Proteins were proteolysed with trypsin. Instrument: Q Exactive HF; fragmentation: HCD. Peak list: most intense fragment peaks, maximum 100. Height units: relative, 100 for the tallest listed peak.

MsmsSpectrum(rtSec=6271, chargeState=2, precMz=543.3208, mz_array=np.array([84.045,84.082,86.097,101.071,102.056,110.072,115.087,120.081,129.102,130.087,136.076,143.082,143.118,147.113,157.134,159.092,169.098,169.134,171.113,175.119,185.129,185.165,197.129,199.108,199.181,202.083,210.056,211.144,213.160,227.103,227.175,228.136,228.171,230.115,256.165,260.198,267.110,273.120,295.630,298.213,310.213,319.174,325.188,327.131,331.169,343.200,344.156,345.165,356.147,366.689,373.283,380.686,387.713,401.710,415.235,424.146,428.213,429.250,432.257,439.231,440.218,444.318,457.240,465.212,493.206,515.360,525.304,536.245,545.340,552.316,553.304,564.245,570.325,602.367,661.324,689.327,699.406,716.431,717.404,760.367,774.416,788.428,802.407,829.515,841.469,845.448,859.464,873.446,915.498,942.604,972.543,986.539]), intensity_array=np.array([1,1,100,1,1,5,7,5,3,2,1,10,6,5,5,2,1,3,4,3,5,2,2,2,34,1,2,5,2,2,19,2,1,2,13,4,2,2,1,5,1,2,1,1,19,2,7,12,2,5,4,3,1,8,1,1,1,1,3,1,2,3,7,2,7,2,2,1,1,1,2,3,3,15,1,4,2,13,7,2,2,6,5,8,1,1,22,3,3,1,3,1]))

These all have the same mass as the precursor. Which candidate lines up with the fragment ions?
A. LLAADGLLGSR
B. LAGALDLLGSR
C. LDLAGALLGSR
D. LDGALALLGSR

A = LLAADGLLGSR. Matched b and y ions stand at 10 for A, 6 for B, 5 for C and 5 for D.

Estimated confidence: almost certain, 99%
Interpreted peaks:
86.097,imm. L/I
199.181,a2
859.464,y9
227.175,b2
602.367,y6
788.428,y8
143.118,int. GL-CO
185.129,int. LA
157.134,int. LA-CO
298.213,b3
171.113,int. GL
175.119,y1
432.257,y4
972.543,y10
319.174,y3
545.340,y5
Probable second peptide in the scan: AAIINSAALLK, charge 2, m/z 542.84; its peaks: b2 143.082, y1 147.113, b3 256.165, y2 260.198, y3 373.283, y4 444.318, b6 570.325, y7 716.431, y8 829.515, y9 942.604